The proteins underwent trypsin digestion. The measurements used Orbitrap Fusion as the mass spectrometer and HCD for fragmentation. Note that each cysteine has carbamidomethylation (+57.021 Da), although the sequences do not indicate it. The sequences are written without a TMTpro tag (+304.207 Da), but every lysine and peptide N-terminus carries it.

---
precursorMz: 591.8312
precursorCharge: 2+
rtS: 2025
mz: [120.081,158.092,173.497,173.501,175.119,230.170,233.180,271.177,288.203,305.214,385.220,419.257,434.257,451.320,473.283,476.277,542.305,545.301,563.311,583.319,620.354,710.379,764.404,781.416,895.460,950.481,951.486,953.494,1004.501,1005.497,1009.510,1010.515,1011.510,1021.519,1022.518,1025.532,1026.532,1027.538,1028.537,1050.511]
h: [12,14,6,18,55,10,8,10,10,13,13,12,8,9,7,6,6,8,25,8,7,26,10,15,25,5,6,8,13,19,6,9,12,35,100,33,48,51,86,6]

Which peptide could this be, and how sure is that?
NGSFANLR
Est. probability: 99%
Other contenders: none

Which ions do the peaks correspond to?
120.081 → imm F
158.092 → y1-NH3
175.119 → y1
271.177 → y2-NH3
288.203 → y2
305.214 → cleaved tag
385.220 → y3-NH3
419.257 → b1
473.283 → y4
476.277 → b2
545.301 → b3-H2O
563.311 → b3
583.319 → parent-NH3++
620.354 → y5
710.379 → b4
764.404 → y7
781.416 → b5
895.460 → b6

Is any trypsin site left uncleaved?
Missed sites: 0.

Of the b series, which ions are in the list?
b1, b2, b3, b4, b5 and b6.

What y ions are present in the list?
y1, y2, y4, y5 and y7.